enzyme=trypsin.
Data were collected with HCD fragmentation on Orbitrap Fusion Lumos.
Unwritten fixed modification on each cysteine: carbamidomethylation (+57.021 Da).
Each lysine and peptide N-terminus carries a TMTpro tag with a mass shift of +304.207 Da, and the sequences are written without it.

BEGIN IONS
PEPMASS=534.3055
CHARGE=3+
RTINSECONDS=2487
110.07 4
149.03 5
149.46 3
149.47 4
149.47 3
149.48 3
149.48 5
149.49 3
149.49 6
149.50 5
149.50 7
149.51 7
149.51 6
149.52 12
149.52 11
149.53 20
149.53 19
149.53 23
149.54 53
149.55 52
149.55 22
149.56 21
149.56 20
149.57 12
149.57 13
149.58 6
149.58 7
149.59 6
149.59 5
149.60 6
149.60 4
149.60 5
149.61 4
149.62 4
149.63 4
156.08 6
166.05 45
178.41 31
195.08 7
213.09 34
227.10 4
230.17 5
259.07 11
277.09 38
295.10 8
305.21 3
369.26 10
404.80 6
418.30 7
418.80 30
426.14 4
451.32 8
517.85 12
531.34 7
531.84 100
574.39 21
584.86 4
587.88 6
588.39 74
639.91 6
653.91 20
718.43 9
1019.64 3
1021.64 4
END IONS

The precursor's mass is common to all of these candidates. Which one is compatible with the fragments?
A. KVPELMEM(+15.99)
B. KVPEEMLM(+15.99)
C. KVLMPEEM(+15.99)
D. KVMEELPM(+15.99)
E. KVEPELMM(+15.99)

Candidate A: KVPELMEM(+15.99). Matched b and y ion counts: 9 for A, 5 for B, 6 for C, 4 for D and 5 for E.

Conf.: strong
Labelled peaks: 531.84 [b(4)^2+]; 588.39 [b(5)^2+]; 166.05 [y(1)]; 277.09 [y(2)-H2O]; 418.80 [b(2)^2+]; 653.91 [b(6)^2+]; 369.26 [b(1)^2+]; 718.43 [b(7)^2+]; 295.10 [y(2)]; 426.14 [y(3)]; 305.21 [cleaved tag]